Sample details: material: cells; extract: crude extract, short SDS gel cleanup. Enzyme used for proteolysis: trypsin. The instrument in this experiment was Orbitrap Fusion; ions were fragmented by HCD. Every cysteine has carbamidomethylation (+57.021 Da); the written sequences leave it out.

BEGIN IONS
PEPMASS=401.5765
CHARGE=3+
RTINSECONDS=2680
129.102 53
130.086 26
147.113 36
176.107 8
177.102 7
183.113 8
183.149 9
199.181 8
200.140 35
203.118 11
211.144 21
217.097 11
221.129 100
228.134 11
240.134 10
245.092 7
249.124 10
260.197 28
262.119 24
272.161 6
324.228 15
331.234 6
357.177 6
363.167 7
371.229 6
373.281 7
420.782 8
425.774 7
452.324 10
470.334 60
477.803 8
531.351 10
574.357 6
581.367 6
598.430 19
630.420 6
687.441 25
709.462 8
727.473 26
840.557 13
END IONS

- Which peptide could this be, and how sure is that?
  TFNLEKPLLK
ID confidence: very strong, 99%
Next best: none in contention

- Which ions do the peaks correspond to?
  147.113 [y(1)], 260.197 [y(2)], 373.281 [y(3)], 470.334 [y(4)], 598.430 [y(5)], 727.473 [y(6)], 840.557 [y(7)], 420.782 [y(7) 2+], 477.803 [y(8) 2+], 249.124 [b(2)], 363.167 [b(3)], 129.102 [y(1)-H2O], 130.086 [y(1)-NH3], 452.324 [y(4)-H2O], 709.462 [y(6)-H2O], 221.129 [a(2)], 183.149 [internal-PL-CO], 200.140 [internal-NL-CO], 211.144 [internal-PL], 228.134 [internal-NL], 262.119 [internal-FN], 324.228 [internal-PLL], 357.177 [internal-NLE], 371.229 [internal-LEK]
Looks chimeric with: LGVSLALK, charge 2, m/z 400.77; its peaks: 331.234 [y(3)], 531.351 [y(5)], 630.420 [y(6)], 687.441 [y(7)]